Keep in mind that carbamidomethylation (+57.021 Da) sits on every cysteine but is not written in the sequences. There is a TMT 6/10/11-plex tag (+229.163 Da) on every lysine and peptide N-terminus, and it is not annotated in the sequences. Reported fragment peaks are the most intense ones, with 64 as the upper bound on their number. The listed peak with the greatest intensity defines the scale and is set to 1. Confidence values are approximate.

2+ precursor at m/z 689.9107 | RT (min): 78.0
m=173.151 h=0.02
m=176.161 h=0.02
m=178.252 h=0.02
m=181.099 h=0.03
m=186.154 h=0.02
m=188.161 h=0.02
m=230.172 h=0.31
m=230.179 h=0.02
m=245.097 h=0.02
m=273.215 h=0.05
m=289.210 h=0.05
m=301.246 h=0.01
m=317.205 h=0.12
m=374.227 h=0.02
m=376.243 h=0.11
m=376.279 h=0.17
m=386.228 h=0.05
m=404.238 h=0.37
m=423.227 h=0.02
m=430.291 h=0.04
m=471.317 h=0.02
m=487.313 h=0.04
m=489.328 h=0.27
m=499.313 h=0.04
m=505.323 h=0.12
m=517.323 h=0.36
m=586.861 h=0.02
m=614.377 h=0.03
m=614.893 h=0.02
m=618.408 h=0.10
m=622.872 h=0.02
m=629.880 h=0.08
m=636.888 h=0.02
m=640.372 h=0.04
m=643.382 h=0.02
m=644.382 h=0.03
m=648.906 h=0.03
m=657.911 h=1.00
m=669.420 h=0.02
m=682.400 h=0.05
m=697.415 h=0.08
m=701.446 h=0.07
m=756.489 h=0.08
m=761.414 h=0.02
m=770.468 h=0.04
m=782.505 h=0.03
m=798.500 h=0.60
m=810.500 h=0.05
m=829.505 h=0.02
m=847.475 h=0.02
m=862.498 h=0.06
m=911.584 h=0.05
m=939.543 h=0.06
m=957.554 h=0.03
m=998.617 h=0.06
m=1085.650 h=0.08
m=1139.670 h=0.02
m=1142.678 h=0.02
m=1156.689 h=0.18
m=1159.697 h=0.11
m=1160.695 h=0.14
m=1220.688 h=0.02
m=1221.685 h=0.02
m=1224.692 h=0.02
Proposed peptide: SSLPM(+15.99)IEK
Confidence in the match: 99%
Modified residues: oxidation on M5
Mass error: +9.1 ppm
Matched intensity: 74%
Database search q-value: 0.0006
Species: Desulfitobacterium hafniense
Neutral mass: 1377.807 Da
Order taken from the database: none
Identified fragments: y1 (376.28); y2 (505.32); y3 (618.41); y5 (862.50); b1 (317.21); b2 (404.24); b3 (517.32); b4 (614.38); b5 (761.41); y2-H2O (487.31); y4-CH4SO (701.45); y5-CH4SO (798.50); y6-CH4SO (911.58); y7-CH4SO (998.62); b2-H2O (386.23); b3-H2O (499.31); b5-CH4SO (697.42); b6-CH4SO (810.50); b7-CH4SO (939.54); a1 (289.21); a2 (376.24); a3 (489.33); parent-CH4SO 2+ (657.91); whole tag (230.17)

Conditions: The biological source of the sample is Desulfitobacterium hafniense DCB-2. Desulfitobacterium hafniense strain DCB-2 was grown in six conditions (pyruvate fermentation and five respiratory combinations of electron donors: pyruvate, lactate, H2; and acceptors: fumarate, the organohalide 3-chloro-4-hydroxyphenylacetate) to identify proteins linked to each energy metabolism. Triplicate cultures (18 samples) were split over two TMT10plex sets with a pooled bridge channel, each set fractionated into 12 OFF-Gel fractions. Experimental condition: strain: DCB-2; material: cells; extract: OFF-Gel peptide fraction; fraction: 06. Digestion of the proteins employed trypsin. Instrument: Orbitrap Fusion Lumos (fragmentation by HCD).